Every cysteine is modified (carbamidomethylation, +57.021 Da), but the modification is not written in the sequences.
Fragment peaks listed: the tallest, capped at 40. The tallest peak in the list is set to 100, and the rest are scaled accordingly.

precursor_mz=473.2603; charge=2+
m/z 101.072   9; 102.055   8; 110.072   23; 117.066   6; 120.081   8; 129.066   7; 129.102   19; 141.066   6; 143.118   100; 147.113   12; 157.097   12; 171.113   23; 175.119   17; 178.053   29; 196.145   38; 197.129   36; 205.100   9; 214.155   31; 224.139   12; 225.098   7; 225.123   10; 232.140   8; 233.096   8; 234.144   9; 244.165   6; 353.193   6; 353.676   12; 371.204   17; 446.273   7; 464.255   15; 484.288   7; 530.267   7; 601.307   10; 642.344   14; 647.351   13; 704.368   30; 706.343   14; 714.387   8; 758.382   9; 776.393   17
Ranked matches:
* QLGSNTLGR 0.99
PTMs: none | Molecular formula: C38H68N14O14 | Matched intensity: 24% | Backbone bonds with an ion: 5 of 8 | Observed mass: 944.506 Da
Ion assignments: 214.16 a2, 704.37 y7, 175.12 y1, 464.26 parent-H2O++, 647.35 y6, 224.14 b2-H2O, 225.12 b2-NH3, 101.07 a1, 232.14 y2, 446.27 y4

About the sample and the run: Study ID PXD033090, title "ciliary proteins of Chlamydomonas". Biological source: Chlamydomonas reinhardtii. Experimental condition: strain: 21gr (CC-1690, mt+); genotype: wild type; material: cilia. Digested with trypsin. Instrument and fragmentation method: Q Exactive HF, HCD.